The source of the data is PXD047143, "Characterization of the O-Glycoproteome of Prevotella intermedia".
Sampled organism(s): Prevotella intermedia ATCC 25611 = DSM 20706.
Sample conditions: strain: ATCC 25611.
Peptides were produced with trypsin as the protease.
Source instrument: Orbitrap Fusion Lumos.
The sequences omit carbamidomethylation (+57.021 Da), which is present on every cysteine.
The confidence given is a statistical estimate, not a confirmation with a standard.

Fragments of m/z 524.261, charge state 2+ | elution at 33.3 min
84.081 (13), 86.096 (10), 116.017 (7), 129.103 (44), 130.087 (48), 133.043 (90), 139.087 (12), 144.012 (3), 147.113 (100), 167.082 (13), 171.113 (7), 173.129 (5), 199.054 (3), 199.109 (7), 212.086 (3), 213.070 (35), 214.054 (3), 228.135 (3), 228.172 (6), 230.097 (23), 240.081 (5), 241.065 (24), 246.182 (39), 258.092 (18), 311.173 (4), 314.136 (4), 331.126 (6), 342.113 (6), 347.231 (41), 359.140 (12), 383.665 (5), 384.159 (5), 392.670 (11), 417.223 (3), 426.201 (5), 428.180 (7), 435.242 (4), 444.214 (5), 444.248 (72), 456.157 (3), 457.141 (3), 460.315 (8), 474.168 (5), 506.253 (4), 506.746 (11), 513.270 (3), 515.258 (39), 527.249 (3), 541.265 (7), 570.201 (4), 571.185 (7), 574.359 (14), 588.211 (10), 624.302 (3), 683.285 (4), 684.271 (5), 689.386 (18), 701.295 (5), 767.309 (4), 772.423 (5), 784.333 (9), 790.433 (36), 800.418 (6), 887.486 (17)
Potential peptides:
#1 CPTDNITVK 99%
PTMs: only the fixed ones | Calculated monoisotopic mass: 1046.5066 Da | Cleavages seen: 8 of 8 | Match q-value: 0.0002 | Measured neutral mass: 1046.507 Da | Specificity: one end was not made by the enzyme
Annotation:
y1 +K 147.113
y2 +V 246.182
y3 +T 347.231
y4 +I 460.315
y5 +N 574.359
y6 +D 689.386
y7 +T 790.433
y8 +P 887.486
y8^2 444.248
b2 +CP 258.092
b3 +T 359.140
b4 +D 474.168
b5 +N 588.211
b6 +I 701.295
y1-18 129.103
y1-17 130.087
y2-18 228.172
y7-18 772.423
y8-18^2 435.242
b2-18 240.081
b4-18 456.157
b5-18 570.201
b5-17 571.185
b6-18 683.285
b6-17 684.271
b7-18 784.333
a1 133.043
a2 230.097
prec-18^2 515.258
PT-28 internal 171.113
PT internal 199.109
NI internal 228.135
PTD internal 314.136
TDN internal 331.126
PTDN internal 428.180
TDNI internal 444.214
PTDNI internal 541.265
imm. K-17 84.081
imm. L/I 86.096